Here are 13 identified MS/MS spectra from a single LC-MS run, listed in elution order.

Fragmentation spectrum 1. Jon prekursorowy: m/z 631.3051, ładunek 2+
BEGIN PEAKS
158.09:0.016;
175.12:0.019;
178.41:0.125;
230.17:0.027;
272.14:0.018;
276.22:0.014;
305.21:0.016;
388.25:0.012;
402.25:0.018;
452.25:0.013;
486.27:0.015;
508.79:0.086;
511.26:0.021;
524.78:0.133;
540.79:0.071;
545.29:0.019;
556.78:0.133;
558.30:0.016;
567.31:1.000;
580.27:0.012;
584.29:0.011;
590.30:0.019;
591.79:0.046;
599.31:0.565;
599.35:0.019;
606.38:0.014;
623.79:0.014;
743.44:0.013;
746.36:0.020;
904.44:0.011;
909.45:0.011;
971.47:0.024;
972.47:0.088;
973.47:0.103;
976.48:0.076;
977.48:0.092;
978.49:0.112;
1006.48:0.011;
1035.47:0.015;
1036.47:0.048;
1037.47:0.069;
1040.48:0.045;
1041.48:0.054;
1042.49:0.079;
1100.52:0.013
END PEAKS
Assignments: [(158.09, "y1-NH3"), (175.12, "y1"), (272.14, "y3-NH3"), (305.21, "intact tag"), (402.25, "y4"), (452.25, "b1"), (486.27, "y5-NH3"), (584.29, "a2"), (599.31, "precursor-CH4SO 2+"), (746.36, "y7-CH4SO"), (909.45, "b5-CH4SO")]
Ranked matches:
* [TMTpro]-M[Oxidation]C[Carbamidomethyl]M[Oxidation]TLGGR, fairly confident, 90%

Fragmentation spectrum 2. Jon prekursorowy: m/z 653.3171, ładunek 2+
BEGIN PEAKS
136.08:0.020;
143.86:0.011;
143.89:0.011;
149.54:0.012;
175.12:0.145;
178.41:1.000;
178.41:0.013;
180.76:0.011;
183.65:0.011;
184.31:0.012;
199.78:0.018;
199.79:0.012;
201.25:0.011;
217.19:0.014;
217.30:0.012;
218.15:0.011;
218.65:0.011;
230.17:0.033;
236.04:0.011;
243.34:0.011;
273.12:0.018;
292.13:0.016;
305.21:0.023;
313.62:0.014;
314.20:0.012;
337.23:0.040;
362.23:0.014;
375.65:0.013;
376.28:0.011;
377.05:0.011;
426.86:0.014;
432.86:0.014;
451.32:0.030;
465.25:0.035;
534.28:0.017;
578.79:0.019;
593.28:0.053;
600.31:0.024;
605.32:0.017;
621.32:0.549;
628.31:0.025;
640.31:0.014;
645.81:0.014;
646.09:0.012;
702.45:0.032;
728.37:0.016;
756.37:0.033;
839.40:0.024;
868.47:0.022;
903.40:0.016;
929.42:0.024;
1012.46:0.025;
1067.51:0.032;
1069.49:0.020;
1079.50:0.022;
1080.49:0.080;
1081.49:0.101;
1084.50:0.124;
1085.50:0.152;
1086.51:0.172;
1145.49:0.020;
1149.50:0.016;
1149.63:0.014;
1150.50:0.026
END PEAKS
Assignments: [(136.08, "immonium Y"), (175.12, "y1"), (273.12, "y2-NH3"), (305.21, "intact tag"), (465.25, "b1"), (600.31, "a2"), (621.32, "precursor-CH4SO 2+"), (628.31, "b2"), (728.37, "a3"), (756.37, "b3"), (839.40, "b4-CH4SO"), (903.40, "b4"), (1067.51, "b6-CH4SO")]
Ranked matches:
* [TMTpro]-C[Carbamidomethyl]YQM[Oxidation]IDR, fairly confident, 90%

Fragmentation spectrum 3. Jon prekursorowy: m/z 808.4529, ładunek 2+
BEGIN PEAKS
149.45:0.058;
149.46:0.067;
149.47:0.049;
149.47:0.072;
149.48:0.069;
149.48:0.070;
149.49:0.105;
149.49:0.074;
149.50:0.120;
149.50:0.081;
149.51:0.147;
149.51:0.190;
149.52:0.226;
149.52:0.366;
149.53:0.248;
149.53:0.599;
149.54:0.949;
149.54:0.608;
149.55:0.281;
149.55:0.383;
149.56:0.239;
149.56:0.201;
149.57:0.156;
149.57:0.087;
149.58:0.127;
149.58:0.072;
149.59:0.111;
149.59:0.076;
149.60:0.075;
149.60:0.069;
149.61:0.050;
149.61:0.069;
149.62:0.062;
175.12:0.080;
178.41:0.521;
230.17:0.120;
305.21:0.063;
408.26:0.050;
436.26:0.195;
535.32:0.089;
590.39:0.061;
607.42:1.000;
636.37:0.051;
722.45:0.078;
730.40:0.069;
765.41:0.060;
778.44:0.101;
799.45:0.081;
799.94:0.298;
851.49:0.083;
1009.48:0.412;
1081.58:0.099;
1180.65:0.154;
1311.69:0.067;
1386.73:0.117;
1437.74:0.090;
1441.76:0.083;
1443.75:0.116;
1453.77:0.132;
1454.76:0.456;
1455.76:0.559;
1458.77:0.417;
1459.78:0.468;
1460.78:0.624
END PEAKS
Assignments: [(175.12, "y1"), (305.21, "intact tag"), (590.39, "y2-NH3"), (607.42, "y2"), (636.37, "b3"), (722.45, "y3"), (765.41, "b4"), (799.45, "precursor-H2O 2+"), (799.94, "precursor-NH3 2+"), (851.49, "y4"), (1009.48, "b6")]
Ranked matches:
* [TMTpro]-M[Oxidation]LAEEDK[TMTpro]R, confident, 99%

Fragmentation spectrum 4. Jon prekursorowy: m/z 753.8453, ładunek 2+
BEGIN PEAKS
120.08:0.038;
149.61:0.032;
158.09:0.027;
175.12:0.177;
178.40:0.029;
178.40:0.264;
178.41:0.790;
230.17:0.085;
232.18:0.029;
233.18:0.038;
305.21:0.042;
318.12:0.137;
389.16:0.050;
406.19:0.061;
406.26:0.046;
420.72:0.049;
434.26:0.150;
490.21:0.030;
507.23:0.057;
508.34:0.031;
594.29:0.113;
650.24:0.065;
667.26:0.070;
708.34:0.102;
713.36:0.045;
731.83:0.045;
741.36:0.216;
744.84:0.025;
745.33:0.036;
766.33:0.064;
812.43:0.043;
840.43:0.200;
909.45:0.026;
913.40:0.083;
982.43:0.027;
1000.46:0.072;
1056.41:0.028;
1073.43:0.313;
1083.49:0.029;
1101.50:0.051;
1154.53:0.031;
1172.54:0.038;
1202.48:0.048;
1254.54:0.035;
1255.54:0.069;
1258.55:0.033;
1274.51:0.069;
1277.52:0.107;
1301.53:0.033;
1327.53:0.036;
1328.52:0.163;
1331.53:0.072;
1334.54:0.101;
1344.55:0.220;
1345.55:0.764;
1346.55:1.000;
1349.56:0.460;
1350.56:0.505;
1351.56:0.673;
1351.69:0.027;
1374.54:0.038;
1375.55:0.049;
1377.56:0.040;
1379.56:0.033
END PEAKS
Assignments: [(120.08, "immonium F"), (158.09, "y1-NH3"), (175.12, "y1"), (305.21, "intact tag"), (318.12, "y2-NH3"), (389.16, "y3-NH3"), (406.19, "y3"), (406.26, "a1"), (434.26, "b1"), (490.21, "y4-NH3"), (507.23, "y4"), (594.29, "b2"), (650.24, "y5-NH3"), (667.26, "y5"), (713.36, "a3"), (741.36, "b3"), (744.84, "precursor-H2O 2+"), (745.33, "precursor-NH3 2+"), (766.33, "y6"), (812.43, "a4"), (840.43, "b4"), (913.40, "y7"), (1000.46, "b5"), (1056.41, "y8-NH3"), (1073.43, "y8"), (1083.49, "b6-H2O"), (1101.50, "b6"), (1154.53, "b7-H2O"), (1172.54, "b7")]
Ranked matches:
* [TMTpro]-EC[Carbamidomethyl]FVC[Carbamidomethyl]TAC[Carbamidomethyl]R, confident, 99%

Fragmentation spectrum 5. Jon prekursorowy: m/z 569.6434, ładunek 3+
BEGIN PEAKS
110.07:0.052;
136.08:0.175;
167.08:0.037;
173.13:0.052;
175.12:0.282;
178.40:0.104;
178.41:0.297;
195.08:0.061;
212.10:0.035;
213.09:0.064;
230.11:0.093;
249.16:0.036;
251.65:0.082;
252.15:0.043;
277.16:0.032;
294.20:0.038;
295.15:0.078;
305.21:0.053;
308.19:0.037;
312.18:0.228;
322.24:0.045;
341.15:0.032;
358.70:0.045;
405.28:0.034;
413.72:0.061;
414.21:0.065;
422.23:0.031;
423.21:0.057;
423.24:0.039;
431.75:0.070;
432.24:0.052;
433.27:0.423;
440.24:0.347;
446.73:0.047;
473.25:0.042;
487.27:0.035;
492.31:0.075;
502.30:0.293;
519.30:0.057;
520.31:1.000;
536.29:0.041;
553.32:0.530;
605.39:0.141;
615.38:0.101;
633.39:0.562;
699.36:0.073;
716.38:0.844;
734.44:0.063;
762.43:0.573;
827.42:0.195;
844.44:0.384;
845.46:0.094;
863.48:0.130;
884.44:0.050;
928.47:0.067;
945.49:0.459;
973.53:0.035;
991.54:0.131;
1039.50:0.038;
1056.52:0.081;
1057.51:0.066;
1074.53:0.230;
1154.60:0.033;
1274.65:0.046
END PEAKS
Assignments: [(110.07, "immonium H"), (136.08, "immonium Y"), (175.12, "y1"), (212.10, "int(TQ-H2O)"), (230.11, "int(TQ)"), (277.16, "y4 2+"), (295.15, "y2-NH3"), (305.21, "intact tag"), (312.18, "y2"), (358.70, "y5 2+"), (405.28, "a1"), (414.21, "y6-NH3 2+"), (422.23, "y3-H2O"), (423.21, "y3-NH3"), (433.27, "b1"), (440.24, "y3"), (473.25, "y7 2+"), (492.31, "a2"), (502.30, "b2-H2O"), (520.31, "b2"), (536.29, "y4-NH3"), (553.32, "y4"), (605.39, "a3"), (615.38, "b3-H2O"), (633.39, "b3"), (699.36, "y5-NH3"), (716.38, "y5"), (734.44, "a4"), (762.43, "b4"), (827.42, "y6-NH3"), (844.44, "y6"), (863.48, "b5"), (928.47, "y7-NH3"), (945.49, "y7"), (973.53, "b6-H2O"), (991.54, "b6"), (1056.52, "y8-H2O"), (1057.51, "y8-NH3"), (1074.53, "y8"), (1154.60, "b7"), (1274.65, "y10")]
Ranked matches:
* [TMTpro]-QSLETQYLQHR, confident, 99%

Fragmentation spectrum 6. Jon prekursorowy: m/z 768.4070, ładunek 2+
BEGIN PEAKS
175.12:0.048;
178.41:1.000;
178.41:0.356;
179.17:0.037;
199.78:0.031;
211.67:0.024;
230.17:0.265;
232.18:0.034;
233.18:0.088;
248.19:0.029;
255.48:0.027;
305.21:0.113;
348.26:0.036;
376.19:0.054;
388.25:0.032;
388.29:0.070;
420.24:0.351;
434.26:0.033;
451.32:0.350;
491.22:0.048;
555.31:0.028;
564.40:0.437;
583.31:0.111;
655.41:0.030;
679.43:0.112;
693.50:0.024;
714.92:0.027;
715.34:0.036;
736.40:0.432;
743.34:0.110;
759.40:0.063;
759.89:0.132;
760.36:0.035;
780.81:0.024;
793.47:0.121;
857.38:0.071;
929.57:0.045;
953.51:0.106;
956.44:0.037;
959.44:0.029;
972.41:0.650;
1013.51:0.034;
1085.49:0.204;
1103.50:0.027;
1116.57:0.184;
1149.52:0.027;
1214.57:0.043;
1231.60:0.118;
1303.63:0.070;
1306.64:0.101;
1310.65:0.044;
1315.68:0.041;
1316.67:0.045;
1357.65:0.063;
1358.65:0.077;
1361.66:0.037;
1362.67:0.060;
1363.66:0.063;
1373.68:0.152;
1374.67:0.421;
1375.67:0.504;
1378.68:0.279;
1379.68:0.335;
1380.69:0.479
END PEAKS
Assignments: [(305.21, "intact tag"), (420.24, "b1"), (451.32, "y1"), (555.31, "a2"), (564.40, "y2"), (583.31, "b2"), (679.43, "y3"), (715.34, "a3"), (743.34, "b3"), (759.40, "precursor-H2O 2+"), (759.89, "precursor-NH3 2+"), (793.47, "y4"), (857.38, "b4"), (953.51, "y5"), (972.41, "b5"), (1085.49, "b6"), (1116.57, "y6")]
Ranked matches:
* [TMTpro]-DYC[Carbamidomethyl]NDLK[TMTpro], confident, 99%

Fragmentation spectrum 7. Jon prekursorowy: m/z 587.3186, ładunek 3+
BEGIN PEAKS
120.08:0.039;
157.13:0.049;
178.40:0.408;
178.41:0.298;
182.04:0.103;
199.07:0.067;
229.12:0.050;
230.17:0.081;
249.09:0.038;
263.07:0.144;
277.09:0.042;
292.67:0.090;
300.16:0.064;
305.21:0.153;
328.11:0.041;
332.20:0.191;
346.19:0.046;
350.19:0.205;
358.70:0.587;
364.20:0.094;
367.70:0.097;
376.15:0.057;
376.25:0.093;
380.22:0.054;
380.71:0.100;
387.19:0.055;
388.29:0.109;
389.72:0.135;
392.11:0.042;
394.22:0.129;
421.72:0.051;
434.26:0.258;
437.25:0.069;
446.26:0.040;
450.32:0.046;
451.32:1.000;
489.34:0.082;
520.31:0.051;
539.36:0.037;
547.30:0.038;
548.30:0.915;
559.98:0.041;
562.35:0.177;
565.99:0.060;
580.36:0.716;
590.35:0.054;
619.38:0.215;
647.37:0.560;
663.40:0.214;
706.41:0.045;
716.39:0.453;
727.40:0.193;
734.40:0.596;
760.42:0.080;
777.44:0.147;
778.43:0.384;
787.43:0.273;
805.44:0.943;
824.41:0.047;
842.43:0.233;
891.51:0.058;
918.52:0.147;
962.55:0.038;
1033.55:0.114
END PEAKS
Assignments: [(229.12, "int(LD)"), (249.09, "int(M[Oxidation]E-CO)"), (263.07, "int(DM[Oxidation])"), (277.09, "int(M[Oxidation]E)"), (300.16, "int(ALD)"), (305.21, "intact tag"), (332.20, "y3-CH4SO 2+"), (364.20, "y3 2+"), (376.15, "int(LDM[Oxidation])"), (387.19, "int(SALD)"), (389.72, "y4-CH4SO 2+"), (392.11, "int(DM[Oxidation]E)"), (421.72, "y4 2+"), (434.26, "b1"), (451.32, "y1"), (520.31, "a2"), (548.30, "b2"), (562.35, "y2-H2O"), (565.99, "precursor-CH4SO 3+"), (580.36, "y2"), (619.38, "a3"), (647.37, "b3"), (663.40, "y3-CH4SO"), (706.41, "a4"), (716.39, "b4-H2O"), (727.40, "y3"), (734.40, "b4"), (777.44, "a5"), (778.43, "y4-CH4SO"), (787.43, "b5-H2O"), (805.44, "b5"), (824.41, "y4-H2O"), (842.43, "y4"), (891.51, "y5-CH4SO"), (918.52, "b6"), (962.55, "y6-CH4SO"), (1033.55, "b7")]
Ranked matches:
* [TMTpro]-ENVSALDM[Oxidation]EK[TMTpro], confident, 99%

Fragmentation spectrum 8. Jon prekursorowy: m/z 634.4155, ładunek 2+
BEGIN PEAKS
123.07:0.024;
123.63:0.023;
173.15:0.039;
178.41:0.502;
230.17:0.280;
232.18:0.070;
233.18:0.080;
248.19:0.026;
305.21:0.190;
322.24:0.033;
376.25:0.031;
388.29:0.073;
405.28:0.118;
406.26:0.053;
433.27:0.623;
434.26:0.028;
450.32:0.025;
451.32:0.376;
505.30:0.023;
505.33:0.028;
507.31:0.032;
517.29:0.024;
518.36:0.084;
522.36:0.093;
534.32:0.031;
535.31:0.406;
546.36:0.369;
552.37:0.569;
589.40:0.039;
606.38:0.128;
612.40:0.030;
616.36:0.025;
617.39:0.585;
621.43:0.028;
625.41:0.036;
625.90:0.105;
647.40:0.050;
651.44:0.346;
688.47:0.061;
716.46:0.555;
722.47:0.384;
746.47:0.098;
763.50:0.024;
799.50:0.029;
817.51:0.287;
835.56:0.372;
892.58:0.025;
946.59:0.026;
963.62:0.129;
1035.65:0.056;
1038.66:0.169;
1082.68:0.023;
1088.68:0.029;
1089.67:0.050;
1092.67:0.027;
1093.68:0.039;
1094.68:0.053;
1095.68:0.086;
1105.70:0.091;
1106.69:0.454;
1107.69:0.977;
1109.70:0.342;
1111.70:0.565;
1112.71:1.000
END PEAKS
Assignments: [(305.21, "intact tag"), (376.25, "b1"), (405.28, "a2"), (433.27, "b2"), (451.32, "y1"), (518.36, "a3"), (546.36, "b3"), (589.40, "a4"), (617.39, "b4"), (625.41, "precursor-H2O 2+"), (625.90, "precursor-NH3 2+"), (651.44, "y3"), (722.47, "y4"), (799.50, "b6-H2O"), (817.51, "b6"), (835.56, "y5"), (892.58, "y6")]
Ranked matches:
* [TMTpro]-AGLALSK[TMTpro], fairly confident, 90%

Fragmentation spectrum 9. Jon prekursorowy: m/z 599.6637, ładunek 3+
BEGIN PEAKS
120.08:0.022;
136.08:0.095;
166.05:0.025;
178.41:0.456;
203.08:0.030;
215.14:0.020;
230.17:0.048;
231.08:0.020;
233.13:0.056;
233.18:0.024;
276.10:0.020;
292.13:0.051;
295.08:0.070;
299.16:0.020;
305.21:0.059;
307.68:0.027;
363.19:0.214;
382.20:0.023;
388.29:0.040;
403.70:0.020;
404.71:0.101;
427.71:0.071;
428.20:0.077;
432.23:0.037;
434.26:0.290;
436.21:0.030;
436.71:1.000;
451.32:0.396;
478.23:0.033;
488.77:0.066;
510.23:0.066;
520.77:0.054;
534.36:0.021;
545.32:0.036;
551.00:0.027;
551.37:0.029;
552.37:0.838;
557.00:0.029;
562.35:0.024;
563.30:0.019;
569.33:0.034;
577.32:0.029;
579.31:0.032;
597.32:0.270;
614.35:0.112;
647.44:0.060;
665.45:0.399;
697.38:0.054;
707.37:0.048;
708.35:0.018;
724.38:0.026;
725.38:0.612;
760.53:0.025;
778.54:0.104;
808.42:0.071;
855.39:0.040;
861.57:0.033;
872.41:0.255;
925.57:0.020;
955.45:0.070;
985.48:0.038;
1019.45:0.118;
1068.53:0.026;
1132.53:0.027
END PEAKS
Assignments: [(136.08, "immonium Y"), (215.14, "int(LT)"), (276.10, "int(QM[Oxidation])"), (292.13, "int(YQ)"), (295.08, "int(M[Oxidation]M[Oxidation])"), (305.21, "intact tag"), (434.26, "b1"), (451.32, "y1"), (534.36, "y2-H2O"), (552.37, "y2"), (569.33, "a2"), (579.31, "b2-H2O"), (597.32, "b2"), (647.44, "y3-H2O"), (665.45, "y3"), (697.38, "a3"), (707.37, "b3-H2O"), (708.35, "b3-NH3"), (725.38, "b3"), (760.53, "y4-H2O"), (778.54, "y4"), (808.42, "b4-CH4SO"), (855.39, "b4-NH3"), (861.57, "y5-CH4SO"), (872.41, "b4"), (925.57, "y5"), (955.45, "b5-CH4SO"), (1019.45, "b5"), (1068.53, "b6-CH4SO"), (1132.53, "b6")]
Ranked matches:
* [TMTpro]-EYQM[Oxidation]M[Oxidation]LLTK[TMTpro], confident, 99%

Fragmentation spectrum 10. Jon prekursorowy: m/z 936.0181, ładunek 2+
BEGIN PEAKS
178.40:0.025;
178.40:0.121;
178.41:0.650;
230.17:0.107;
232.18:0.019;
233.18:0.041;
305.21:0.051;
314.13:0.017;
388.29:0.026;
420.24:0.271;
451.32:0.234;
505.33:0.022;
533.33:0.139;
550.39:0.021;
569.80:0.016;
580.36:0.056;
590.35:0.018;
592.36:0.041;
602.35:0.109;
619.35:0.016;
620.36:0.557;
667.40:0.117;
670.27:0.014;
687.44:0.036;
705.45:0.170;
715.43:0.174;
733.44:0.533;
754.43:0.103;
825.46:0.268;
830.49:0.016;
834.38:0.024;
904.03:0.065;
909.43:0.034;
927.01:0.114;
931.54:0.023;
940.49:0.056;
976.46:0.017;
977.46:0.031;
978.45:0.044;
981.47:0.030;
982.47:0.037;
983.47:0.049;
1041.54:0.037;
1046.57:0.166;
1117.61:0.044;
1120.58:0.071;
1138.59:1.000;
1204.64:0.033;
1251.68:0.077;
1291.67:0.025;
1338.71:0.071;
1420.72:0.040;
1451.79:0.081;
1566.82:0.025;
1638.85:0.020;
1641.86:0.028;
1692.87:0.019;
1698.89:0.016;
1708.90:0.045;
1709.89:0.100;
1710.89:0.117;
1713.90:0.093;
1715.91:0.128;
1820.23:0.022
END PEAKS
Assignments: [(305.21, "intact tag"), (314.13, "int(PTD)"), (420.24, "b1"), (451.32, "y1"), (505.33, "a2"), (533.33, "b2"), (569.80, "y8 2+"), (580.36, "y2"), (592.36, "a3"), (602.35, "b3-H2O"), (620.36, "b3"), (667.40, "y3"), (705.45, "a4"), (715.43, "b4-H2O"), (733.44, "b4"), (754.43, "y4"), (825.46, "y5"), (830.49, "b5"), (927.01, "precursor-H2O 2+"), (931.54, "b6"), (940.49, "y6"), (1041.54, "y7"), (1046.57, "b7"), (1117.61, "b8"), (1120.58, "y8-H2O"), (1138.59, "y8"), (1204.64, "b9"), (1251.68, "y9"), (1291.67, "b10"), (1338.71, "y10"), (1420.72, "b11"), (1451.79, "y11")]
Ranked matches:
* [TMTpro]-DLSIPTDASSEK[TMTpro], confident, 99%

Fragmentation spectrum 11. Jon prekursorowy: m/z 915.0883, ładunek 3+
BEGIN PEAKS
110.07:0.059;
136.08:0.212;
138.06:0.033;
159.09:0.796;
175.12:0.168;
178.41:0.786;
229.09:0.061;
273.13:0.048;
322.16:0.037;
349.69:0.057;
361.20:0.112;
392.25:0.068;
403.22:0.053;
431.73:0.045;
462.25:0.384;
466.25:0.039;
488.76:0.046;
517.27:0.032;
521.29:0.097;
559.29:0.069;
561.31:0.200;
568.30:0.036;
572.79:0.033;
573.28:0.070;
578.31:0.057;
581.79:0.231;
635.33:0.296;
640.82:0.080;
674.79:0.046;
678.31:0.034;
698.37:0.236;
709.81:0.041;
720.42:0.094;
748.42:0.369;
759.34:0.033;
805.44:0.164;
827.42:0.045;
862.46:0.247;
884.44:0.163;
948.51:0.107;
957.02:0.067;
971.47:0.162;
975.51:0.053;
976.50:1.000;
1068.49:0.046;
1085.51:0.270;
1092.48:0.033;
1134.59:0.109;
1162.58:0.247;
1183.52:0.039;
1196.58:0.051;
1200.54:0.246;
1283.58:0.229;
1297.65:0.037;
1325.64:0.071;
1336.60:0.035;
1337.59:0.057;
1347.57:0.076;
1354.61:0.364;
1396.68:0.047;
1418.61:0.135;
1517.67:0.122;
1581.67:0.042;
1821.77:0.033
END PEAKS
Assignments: [(110.07, "immonium H"), (136.08, "immonium Y"), (159.09, "immonium W"), (175.12, "y1"), (229.09, "int(GGN)"), (349.69, "y5 2+"), (361.20, "y2"), (392.25, "b1"), (462.25, "y3"), (521.29, "b2"), (561.31, "y4"), (578.31, "b3"), (635.33, "b4"), (698.37, "y5"), (709.81, "y12 2+"), (720.42, "a5"), (748.42, "b5"), (805.44, "b6"), (827.42, "y6"), (862.46, "b7"), (884.44, "y7"), (948.51, "a8"), (971.47, "y8"), (976.50, "b8"), (1068.49, "y9-NH3"), (1085.51, "y9"), (1134.59, "a9"), (1162.58, "b9"), (1183.52, "y10-NH3"), (1200.54, "y10"), (1283.58, "y11-CH4SO"), (1297.65, "a10"), (1325.64, "b10"), (1347.57, "y11"), (1354.61, "y12-CH4SO"), (1396.68, "b11"), (1418.61, "y12"), (1517.67, "y13-CH4SO"), (1581.67, "y13")]
Ranked matches:
* [TMTpro]-SEGGLGGNWYAM[Oxidation]DNSGEHVTWR, confident, 99%

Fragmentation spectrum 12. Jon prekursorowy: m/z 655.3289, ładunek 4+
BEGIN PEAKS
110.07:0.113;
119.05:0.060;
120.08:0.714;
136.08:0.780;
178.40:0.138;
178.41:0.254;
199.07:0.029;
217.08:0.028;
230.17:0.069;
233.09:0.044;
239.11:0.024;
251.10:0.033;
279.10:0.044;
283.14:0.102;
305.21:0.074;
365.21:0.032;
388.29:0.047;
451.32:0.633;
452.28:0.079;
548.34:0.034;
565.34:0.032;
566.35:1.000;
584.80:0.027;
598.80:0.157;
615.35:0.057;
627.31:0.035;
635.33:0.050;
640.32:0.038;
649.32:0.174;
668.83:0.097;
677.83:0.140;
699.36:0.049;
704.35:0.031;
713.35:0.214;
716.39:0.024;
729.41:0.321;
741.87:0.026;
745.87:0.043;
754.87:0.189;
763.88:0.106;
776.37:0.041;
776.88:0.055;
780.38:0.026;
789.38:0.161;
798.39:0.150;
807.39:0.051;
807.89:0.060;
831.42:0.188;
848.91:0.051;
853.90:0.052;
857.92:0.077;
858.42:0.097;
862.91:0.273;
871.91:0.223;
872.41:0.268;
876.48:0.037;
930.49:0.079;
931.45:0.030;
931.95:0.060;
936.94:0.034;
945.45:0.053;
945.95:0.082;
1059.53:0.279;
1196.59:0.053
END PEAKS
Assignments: [(110.07, "immonium H"), (120.08, "immonium F"), (136.08, "immonium Y"), (199.07, "int(TD-H2O)"), (217.08, "int(TD)"), (239.11, "int(HT)"), (251.10, "int(YD-CO)"), (279.10, "int(YD)"), (305.21, "intact tag"), (365.21, "y3 2+"), (451.32, "y1"), (452.28, "b1"), (548.34, "y2-H2O"), (566.35, "y2"), (598.80, "b7 2+"), (615.35, "b2"), (640.32, "b8-H2O 2+"), (649.32, "b8 2+"), (668.83, "b9-H2O 2+"), (677.83, "b9 2+"), (704.35, "b10-H2O 2+"), (713.35, "b10 2+"), (716.39, "b3"), (729.41, "y3"), (754.87, "b11-H2O 2+"), (763.88, "b11 2+"), (798.39, "b12-H2O 2+"), (807.39, "b12 2+"), (807.89, "b12 2+ iso1"), (831.42, "b4"), (862.91, "b13-H2O 2+"), (871.91, "b13 2+"), (872.41, "b13 2+ iso1"), (876.48, "y4"), (930.49, "b5"), (945.45, "b14 2+"), (945.95, "b14 2+ iso1"), (1059.53, "b6"), (1196.59, "b7")]
Ranked matches:
* [TMTpro]-FYTDVEHTGATSEFYDK[TMTpro], confident, 99%

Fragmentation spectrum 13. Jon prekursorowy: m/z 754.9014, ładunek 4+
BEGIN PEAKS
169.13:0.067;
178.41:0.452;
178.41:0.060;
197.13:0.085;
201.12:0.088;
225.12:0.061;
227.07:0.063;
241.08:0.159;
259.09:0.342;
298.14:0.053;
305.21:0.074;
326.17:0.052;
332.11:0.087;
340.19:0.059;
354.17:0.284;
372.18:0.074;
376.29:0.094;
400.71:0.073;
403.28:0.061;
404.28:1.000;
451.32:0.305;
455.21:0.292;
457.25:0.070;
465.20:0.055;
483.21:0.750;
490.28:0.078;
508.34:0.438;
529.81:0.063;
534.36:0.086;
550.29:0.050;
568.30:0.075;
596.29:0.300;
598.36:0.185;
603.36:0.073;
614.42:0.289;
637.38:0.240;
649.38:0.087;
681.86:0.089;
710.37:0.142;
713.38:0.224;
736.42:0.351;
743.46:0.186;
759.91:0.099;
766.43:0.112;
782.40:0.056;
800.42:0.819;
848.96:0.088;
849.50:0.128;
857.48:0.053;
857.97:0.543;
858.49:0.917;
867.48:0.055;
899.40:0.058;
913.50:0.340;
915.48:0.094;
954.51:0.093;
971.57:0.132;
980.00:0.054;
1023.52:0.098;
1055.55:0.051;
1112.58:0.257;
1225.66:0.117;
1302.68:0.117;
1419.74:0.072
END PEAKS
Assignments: [(169.13, "int(PV-CO)"), (197.13, "int(PV)"), (201.12, "int(LS)"), (241.08, "int(EE-H2O)"), (259.09, "int(EE)"), (305.21, "intact tag"), (332.11, "int(SED)"), (340.19, "int(PLE)"), (376.29, "a1"), (404.28, "b1"), (451.32, "y1"), (455.21, "int(PLED)"), (490.28, "int(PVVGH)"), (508.34, "y2"), (568.30, "int(PLEDL)"), (603.36, "int(PVVGHL)"), (614.42, "b3"), (637.38, "y3"), (681.86, "y10 2+"), (710.37, "y11 2+"), (743.46, "b4"), (759.91, "y12 2+"), (766.43, "y4"), (848.96, "y14-H2O 2+"), (857.97, "y14 2+"), (858.49, "b5"), (867.48, "y5"), (915.48, "y15 2+"), (954.51, "y6"), (971.57, "b6"), (980.00, "y16 2+"), (1023.52, "y17 2+"), (1055.55, "y7"), (1112.58, "y8"), (1225.66, "y9"), (1302.68, "b9"), (1419.74, "y11")]
Ranked matches:
* [TMTpro]-VPLEDLSEDPVVGHLGTSTEEGK[TMTpro], fairly confident, 90%

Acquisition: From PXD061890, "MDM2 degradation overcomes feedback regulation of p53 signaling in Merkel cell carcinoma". The sample material stems from Homo sapiens. Digestion enzyme: trypsin. Recorded with HCD fragmentation (instrument: Orbitrap Fusion Lumos).